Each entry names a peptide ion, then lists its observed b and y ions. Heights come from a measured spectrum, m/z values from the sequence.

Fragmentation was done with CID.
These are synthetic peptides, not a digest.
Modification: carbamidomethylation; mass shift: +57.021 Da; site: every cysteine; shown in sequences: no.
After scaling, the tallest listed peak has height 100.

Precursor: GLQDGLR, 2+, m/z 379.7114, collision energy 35
171.113	30	b2
175.119	7	y1
288.203	2	y2
294.659	100	y5++
299.171	21	b3
345.224	14	y3
351.201	3	y6++
414.198	9	b4
460.251	53	y4
471.220	2	b5
584.304	5	b6
588.310	92	y5

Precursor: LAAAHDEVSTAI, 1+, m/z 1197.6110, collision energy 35
391.219	1	y4
464.262	4	b5
490.287	1	y5
579.289	9	b6
619.330	1	y6
708.331	21	b7
734.357	1	y7
807.400	71	b8
871.416	9	y8
894.432	20	b9
942.453	6	y9
995.479	31	b10
1013.490	7	y10
1066.516	100	b11
1084.527	4	y11

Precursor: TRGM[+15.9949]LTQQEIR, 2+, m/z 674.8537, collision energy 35
258.156	9	b2
288.152	100	b5++
288.203	100	y2
315.178	1	b3
337.185	1	y5++
338.676	1	b6++
387.709	1	y6++
417.246	4	y3
462.213	2	b4
466.735	1	b8++
517.769	1	y8++
531.256	7	b9++
545.304	8	y4
546.279	4	y9++
575.297	5	b5
587.798	3	b10++
624.330	4	y10++
774.410	16	y6
804.403	7	b7
887.495	10	y7
932.462	5	b8
1034.530	3	y8
1061.504	83	b9
1091.551	21	y9
1174.589	15	b10
1247.652	1	y10

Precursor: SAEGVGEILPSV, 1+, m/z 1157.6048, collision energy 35
345.140	1	b4
415.255	3	y4
444.209	2	b5
501.230	1	b6
528.339	1	y5
630.273	6	b7
657.382	1	y6
714.403	3	y7
743.357	34	b8
813.472	1	y8
856.441	100	b9
870.493	4	y9
953.494	4	b10
999.536	4	y10
1040.526	4	b11

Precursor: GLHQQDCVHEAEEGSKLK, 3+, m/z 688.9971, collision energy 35
238.166	1	y4++
260.197	12	y2
308.172	39	b3
331.198	1	y6++
388.292	3	y3
420.177	1	b7++
436.230	23	b4
475.324	5	y4
495.759	4	y9++
532.345	28	y5
538.241	57	b9++
564.288	81	y10++
564.289	81	b5
602.762	98	b10++
613.822	5	y11++
638.280	52	b11++
661.388	41	y6
679.316	39	b6
693.838	5	y12++
702.802	31	b12++
751.351	49	y13++
767.323	37	b13++
790.430	30	y7
795.834	15	b14++
815.380	60	y14++
839.346	34	b7
839.350	34	b15++
861.468	100	y8
879.410	74	y15++
938.415	43	b8
947.939	30	y16++
959.939	63	b17++
990.510	59	y9
1075.474	6	b9
1127.569	19	y10
1204.516	3	b10
1226.638	1	y11
1275.553	1	b11
1386.668	1	y12
1404.596	2	b12
1501.695	1	y13
1533.639	2	b13

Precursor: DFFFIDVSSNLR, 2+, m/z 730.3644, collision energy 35
263.103	10	b2
288.203	7	y2
338.193	1	y6++
402.246	40	y3
410.171	30	b3
452.248	1	y8++
489.278	73	y4
557.239	42	b4
576.310	87	y5
599.317	47	y10++
670.324	53	b5
672.851	3	y11++
675.378	20	y6
785.350	16	b6
790.405	100	y7
884.419	71	b7
903.489	62	y8
971.451	58	b8
1050.558	43	y9
1058.483	5	b9
1172.526	9	b10
1197.626	8	y10
1285.610	12	b11

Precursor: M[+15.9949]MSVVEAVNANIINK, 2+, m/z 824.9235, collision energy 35
261.156	12	y2
279.083	16	b2
366.115	8	b3
374.240	30	y3
393.727	1	y7++
443.261	1	y8++
465.184	11	b4
478.780	1	y9++
487.324	15	y4
564.252	20	b5
601.367	38	y5
642.370	1	y12++
672.404	29	y6
693.295	14	b6
751.406	3	y14++
764.332	25	b7
786.447	100	y7
863.400	30	b8
885.515	55	y8
956.552	58	y9
977.443	13	b9
1048.480	24	b10
1085.595	96	y10
1162.523	9	b11
1184.663	87	y11
1275.607	37	b12
1283.732	19	y12
1370.764	21	y13
1388.691	21	b13
1501.804	1	y14
1502.734	9	b14

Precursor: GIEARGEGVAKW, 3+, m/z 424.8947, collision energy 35
167.100	1	y2++
171.113	8	b2
202.618	1	y3++
205.097	1	y1
252.152	1	y4++
264.150	1	b5++
280.663	1	y5++
292.661	1	b6++
300.155	1	b3
333.192	1	y2
345.184	1	y6++
357.182	2	b7++
371.193	1	b4
373.695	1	y7++
385.693	1	b8++
404.229	3	y3
435.227	1	b9++
451.746	1	y8++
470.746	1	b10++
487.264	14	y9++
503.298	1	y4
527.294	1	b5
534.793	1	b11++
551.786	100	y10++
560.319	2	y5
584.315	1	b6
608.328	1	y11++
689.362	1	y6
713.358	1	b7
746.383	1	y7
770.379	1	b8
869.448	1	b9
940.485	1	b10